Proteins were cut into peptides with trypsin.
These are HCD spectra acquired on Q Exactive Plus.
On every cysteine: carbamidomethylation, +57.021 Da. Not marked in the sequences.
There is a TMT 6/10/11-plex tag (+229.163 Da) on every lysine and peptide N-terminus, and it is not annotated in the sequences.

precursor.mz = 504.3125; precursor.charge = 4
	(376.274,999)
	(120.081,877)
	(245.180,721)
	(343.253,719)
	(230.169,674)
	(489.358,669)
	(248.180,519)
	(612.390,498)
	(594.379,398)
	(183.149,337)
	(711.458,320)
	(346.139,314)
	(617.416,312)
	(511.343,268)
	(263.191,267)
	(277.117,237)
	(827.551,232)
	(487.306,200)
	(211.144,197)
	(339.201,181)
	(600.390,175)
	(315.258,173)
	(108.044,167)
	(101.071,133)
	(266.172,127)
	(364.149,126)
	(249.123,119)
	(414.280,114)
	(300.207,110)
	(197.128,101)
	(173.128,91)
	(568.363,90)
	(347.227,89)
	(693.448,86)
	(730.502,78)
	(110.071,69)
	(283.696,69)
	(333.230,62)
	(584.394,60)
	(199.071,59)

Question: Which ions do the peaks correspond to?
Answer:
- y1 +K, 376.274
- y2 +I, 489.358
- y2++, 245.180
- y3 +Q, 617.416
- y4 +L, 730.502
- y5 +P, 827.551
- y5++, 414.280
- b1 +L, 343.253
- b3 +PA, 511.343
- b4 +T, 612.390
- b5 +V, 711.458
- y3-NH3, 600.390
- b4-H2O, 594.379
- b5-H2O, 693.448
- a1, 315.258
- a4, 584.394
- internal LP-CO, 183.149
- internal LP, 211.144
- internal FE-CO, 249.123
- internal FE, 277.117
- internal PLQ, 339.201
- internal FES-H2O, 346.139
- internal FES, 364.149
- immonium Q, 101.071
- immonium F, 120.081
- cleaved tag, 230.169

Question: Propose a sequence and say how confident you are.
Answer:
#1 LPATVFESLPLQIK | 99%

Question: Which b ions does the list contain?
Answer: b1, b3, b4 and b5.